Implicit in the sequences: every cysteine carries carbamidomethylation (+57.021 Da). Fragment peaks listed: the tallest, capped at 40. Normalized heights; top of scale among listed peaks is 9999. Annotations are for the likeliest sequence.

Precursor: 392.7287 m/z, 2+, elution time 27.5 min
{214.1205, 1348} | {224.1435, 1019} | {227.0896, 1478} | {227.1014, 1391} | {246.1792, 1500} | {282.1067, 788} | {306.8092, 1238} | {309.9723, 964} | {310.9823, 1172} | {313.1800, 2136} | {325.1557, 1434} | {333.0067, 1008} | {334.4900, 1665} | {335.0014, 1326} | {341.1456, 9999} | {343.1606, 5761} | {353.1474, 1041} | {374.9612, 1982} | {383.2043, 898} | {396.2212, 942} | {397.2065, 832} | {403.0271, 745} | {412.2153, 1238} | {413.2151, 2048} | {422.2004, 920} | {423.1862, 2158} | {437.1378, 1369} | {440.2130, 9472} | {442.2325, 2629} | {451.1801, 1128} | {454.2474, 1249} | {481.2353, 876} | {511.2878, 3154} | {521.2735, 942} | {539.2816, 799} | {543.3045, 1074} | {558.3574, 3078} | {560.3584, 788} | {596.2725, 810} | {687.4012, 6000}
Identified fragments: y2 at 246.1792, y5 at 558.3574, y6 at 687.4012, b2 at 227.1014, b3 at 341.1456, b4 at 440.2130, b5 at 539.2816, b4-H2O at 422.2004, b4-NH3 at 423.1862, b5-H2O at 521.2735, a4 at 412.2153, a5 at 511.2878, int ENV at 343.1606
Peptide matches: {"PENVVVK": 0.95}
Modified residues: none
Molecular formula: C35H61N9O11
Theoretical neutral mass: 783.4491 Da
Precursor error: -7.9 ppm
Bonds covered: 5 of 6
Termini: one end was not made by the enzyme
Stretches of unproven order: V6-K7

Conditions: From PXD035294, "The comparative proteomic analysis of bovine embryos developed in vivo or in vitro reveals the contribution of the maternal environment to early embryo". Sample source (organism): Bos taurus. The study compares the proteome of bovine embryos developed in vivo (recovered from superovulated, inseminated donors) with embryos produced in vitro, to assess the maternal contribution to early development. Pools of 4 grade-1 embryos at five stages (4-6 cell, 8-12 cell, morula, compact morula, blastocyst) were analysed by label-free quantitative nanoLC-MS/MS, with 3-4 pools per origin and stage. Recorded for this sample: material: pool of 4 embryos; time: 4-6 cell stage. For digestion, trypsin was used. Tandem mass spectra were obtained on timsTOF.